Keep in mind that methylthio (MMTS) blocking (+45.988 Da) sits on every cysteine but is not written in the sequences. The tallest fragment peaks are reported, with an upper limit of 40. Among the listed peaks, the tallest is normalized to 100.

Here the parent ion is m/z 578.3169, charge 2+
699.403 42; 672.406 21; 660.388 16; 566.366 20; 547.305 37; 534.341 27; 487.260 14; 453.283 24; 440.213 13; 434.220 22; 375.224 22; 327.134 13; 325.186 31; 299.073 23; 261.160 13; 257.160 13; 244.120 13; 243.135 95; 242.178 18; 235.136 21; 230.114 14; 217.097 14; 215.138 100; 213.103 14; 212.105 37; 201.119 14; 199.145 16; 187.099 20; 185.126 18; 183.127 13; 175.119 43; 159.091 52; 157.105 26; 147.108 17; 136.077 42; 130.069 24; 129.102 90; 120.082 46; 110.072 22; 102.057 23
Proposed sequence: IEVDPNLKID 90%
PTMs: none; Elemental formula: C51H86N12O18; Observed mass: 1154.619 Da
Fragment ions: 215.138 -> a2, 243.135 -> b2, 699.403 -> y6, 325.186 -> int(PNL), 453.283 -> int(PNLK), 102.057 -> imm. E, 375.224 -> y3, 566.366 -> int(PNLKI), 440.213 -> int(DPNL)

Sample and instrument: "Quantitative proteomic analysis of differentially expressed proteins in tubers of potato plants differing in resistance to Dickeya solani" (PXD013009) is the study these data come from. The sample originates from Solanum tuberosum. The study compares tuber proteomes of potato cultivars and diploid Solanum hybrid clones that are highly resistant or susceptible to the soft-rot bacterium Dickeya solani. Tubers were wounded and inoculated with bacteria, mock-inoculated with water, or left intact, and sampled 8 hours later for label-free proteomics. Sample conditions: material: tuber tissue. The protease used was trypsin. Measurements were performed with Q Exactive as the instrument.